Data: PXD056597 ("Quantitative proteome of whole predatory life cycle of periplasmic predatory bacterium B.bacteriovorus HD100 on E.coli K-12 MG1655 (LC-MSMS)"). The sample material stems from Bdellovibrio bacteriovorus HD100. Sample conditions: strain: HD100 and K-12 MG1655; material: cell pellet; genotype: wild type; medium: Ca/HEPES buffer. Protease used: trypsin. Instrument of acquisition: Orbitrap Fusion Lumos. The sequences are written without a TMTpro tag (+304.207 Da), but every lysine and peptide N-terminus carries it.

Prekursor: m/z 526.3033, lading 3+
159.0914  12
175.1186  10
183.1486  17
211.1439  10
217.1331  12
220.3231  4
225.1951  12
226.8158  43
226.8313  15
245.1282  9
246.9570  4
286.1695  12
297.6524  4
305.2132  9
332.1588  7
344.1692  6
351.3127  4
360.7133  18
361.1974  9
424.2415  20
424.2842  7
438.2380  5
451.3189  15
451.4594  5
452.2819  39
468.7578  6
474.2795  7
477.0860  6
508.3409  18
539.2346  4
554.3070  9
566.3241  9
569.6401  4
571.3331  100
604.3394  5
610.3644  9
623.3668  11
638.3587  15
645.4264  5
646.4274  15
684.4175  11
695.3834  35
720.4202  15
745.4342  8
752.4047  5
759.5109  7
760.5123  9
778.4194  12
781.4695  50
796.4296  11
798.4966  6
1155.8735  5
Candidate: FWGTPLPIWR
Reliability: 0.60
Next best: FWGTPLPLWR, probability 0.35
Neutral mass: 1575.888 Da
Identified fragments for the first candidate: 159.0914: imm(W), 175.1186: y1, 183.1486: int(PL-CO), 211.1439: int(PL), 286.1695: y4^2, 305.2132: intact tag, 344.1692: y2-NH3, 361.1974: y2, 424.2842: a1, 452.2819: b1, 474.2795: y3, 554.3070: y4-NH3, 571.3331: y4, 610.3644: a2, 638.3587: b2, 684.4175: y5, 695.3834: b3, 778.4194: b4-H2O, 781.4695: y6, 796.4296: b4